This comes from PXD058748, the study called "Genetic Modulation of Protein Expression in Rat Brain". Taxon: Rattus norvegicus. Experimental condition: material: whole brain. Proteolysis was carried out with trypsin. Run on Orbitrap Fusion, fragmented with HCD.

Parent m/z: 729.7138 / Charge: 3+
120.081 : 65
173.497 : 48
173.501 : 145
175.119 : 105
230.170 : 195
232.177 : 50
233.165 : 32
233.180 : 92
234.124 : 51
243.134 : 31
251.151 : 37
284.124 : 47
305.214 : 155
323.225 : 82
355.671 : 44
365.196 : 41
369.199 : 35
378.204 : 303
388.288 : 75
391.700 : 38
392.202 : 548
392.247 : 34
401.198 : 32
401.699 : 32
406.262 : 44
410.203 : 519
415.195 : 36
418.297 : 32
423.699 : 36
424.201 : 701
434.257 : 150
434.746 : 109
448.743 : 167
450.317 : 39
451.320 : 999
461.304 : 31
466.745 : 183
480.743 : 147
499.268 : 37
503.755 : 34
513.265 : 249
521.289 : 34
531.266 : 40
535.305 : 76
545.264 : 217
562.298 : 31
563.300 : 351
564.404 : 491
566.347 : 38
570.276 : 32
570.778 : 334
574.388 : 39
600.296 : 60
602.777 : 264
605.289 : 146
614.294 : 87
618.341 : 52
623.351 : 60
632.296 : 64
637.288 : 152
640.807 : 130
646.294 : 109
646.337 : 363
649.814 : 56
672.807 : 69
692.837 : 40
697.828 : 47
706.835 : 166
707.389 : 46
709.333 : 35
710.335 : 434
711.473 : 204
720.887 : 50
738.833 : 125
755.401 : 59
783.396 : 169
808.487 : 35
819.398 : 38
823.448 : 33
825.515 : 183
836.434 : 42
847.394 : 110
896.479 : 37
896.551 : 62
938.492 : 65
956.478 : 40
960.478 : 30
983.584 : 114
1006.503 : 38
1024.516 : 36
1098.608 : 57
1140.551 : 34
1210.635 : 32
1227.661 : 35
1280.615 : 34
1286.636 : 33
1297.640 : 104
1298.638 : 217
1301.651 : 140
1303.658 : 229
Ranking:
#1 (tmtpro)-EEM(ox)HLEDSANFIK(tmtpro): firm, 99%
Elemental formula: C83[13C]14H153N19[15N]4O31S; Monoisotopic mass: 2186.1175 Da; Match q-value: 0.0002; Order not shown by the fragments: none
Peak assignments:
120.081 → immonium F
243.134 → internal LE
251.151 → internal HL
305.214 → cleaved tag
406.262 → a1
415.195 → b4-H2O(2+)
424.201 → b4(2+)
434.257 → b1
451.320 → y1
480.743 → b5(2+)
535.305 → a2
545.264 → b6(2+)
563.300 → b2
564.404 → y2
602.777 → b7(2+)
637.288 → b8-H2O(2+)
646.294 → b8(2+)
646.337 → b3-CH4SO
672.807 → b9-H2O(2+)
710.335 → b3
711.473 → y3
738.833 → b10(2+)
783.396 → b4-CH4SO
808.487 → y4-NH3
819.398 → a4
825.515 → y4
847.394 → b4
896.479 → b5-CH4SO
896.551 → y5
960.478 → b5
983.584 → y6
1098.608 → y7
1140.551 → b7-CH4SO
1210.635 → y8-NH3
1227.661 → y8